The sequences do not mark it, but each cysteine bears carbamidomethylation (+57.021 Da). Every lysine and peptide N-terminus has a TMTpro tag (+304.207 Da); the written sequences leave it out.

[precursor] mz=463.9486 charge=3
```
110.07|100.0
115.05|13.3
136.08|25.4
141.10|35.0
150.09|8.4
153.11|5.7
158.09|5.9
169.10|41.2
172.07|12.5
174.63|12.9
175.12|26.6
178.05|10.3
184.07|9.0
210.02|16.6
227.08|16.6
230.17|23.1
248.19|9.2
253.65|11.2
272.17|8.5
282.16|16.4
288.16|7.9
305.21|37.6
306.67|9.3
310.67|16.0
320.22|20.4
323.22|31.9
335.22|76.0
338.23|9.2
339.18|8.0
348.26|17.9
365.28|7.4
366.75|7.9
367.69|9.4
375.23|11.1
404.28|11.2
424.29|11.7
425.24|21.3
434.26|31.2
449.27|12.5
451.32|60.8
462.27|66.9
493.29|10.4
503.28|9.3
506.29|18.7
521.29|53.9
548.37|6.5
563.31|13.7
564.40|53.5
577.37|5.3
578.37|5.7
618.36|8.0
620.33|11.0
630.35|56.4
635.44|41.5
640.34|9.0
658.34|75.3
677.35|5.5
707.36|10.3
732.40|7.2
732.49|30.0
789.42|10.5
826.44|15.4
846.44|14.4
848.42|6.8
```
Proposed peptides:
1. ESHPAIK (prob. 99%)
Chemical formula: C50[13C]14H106N12[15N]4O17
Monoisotopic mass: 1388.8273 Da
Share of listed intensity explained: 49%
Cleavages seen: 6 of 6
Measured neutral mass: 1388.824 Da
Cleavage: one end was not made by the enzyme
Explained peaks: y1 +K at 451.32; y2 +I at 564.40; y3 +A at 635.44; y4 +P at 732.49; y4^2+ at 366.75; b1 +E at 434.26; b2 +S at 521.29; b3 +H at 658.34; b5 +PA at 826.44; b2-H2O at 503.28; b3-H2O at 640.34; a2 at 493.29; a3 at 630.35; int(PA-CO) at 141.10; int(PA) at 169.10; imm(H) at 110.07; tag ion at 305.21

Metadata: Digest: trypsin. Recorded on Orbitrap Exploris 480. Charge deconvolution was applied to those fragments whose charge was readable.